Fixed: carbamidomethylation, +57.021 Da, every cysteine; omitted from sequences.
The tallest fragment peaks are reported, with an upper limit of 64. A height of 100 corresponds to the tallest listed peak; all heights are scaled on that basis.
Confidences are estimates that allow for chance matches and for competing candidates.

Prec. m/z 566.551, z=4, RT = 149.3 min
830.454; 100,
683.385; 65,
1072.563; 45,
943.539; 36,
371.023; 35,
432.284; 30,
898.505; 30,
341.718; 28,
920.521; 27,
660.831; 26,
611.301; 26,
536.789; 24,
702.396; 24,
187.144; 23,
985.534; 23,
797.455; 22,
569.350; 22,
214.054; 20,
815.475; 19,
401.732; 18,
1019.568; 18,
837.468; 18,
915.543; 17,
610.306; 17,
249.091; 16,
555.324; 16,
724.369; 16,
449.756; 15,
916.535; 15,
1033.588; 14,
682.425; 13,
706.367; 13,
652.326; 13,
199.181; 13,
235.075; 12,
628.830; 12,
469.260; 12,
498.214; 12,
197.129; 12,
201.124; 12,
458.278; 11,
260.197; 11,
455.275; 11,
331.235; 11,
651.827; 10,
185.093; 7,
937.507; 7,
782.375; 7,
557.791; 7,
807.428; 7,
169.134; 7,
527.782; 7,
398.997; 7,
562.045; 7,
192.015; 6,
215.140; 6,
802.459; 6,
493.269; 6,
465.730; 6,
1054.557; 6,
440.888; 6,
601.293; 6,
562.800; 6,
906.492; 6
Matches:
  GAAVRLDFLTM(+15.99)SSTDLHTALK (confidence 99%)
Chemical formula: C98H163N27O32S; Intensity explained: 67%; Bond coverage: 15 of 20; Organism: Mus musculus; Neutral mass: 2262.175 Da
Peaks accounted for:
m/z 260.197: y(2)
m/z 331.235: y(3)
m/z 432.284: y(4)
m/z 569.350: y(5)
m/z 682.425: y(6)
m/z 341.718: y(6)^2
m/z 797.455: y(7)
m/z 898.505: y(8)
m/z 449.756: y(8)^2
m/z 985.534: y(9)
m/z 493.269: y(9)^2
m/z 1072.563: y(10)
m/z 536.789: y(10)^2
m/z 610.306: y(11)^2
m/z 660.831: y(12)^2
m/z 440.888: y(12)^3
m/z 455.275: b(5)
m/z 683.385: b(7)
m/z 830.454: b(8)
m/z 943.539: b(9)
m/z 611.301: b(17)^3
m/z 706.367: b(20)^3
m/z 1054.557: y(10)-H2O
m/z 527.782: y(10)-H2O^2
m/z 601.293: y(11)-H2O^2
m/z 628.830: y(12)-CH4SO^2
m/z 651.827: y(12)-H2O^2
m/z 652.326: y(12)-NH3^2
m/z 782.375: b(15)-H2O^2
m/z 802.459: a(8)
m/z 915.543: a(9)
m/z 562.045: parent-H2O^4
m/z 187.144: internal LT-CO
m/z 197.129: internal LT-H2O
m/z 215.140: internal LT
m/z 235.075: internal M(+15.99)S
m/z 249.091: internal TM(+15.99)

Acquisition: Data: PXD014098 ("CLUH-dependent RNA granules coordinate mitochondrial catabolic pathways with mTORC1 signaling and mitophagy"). The biological material was derived from Mus musculus. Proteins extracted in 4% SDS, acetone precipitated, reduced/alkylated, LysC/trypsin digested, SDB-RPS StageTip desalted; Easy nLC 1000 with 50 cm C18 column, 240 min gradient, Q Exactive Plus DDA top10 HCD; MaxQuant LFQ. Recorded for this sample: material: primary hepatocytes; genotype: liver-specific Cluh knockout. Proteins were subjected to digestion with trypsin. Fragmented using HCD.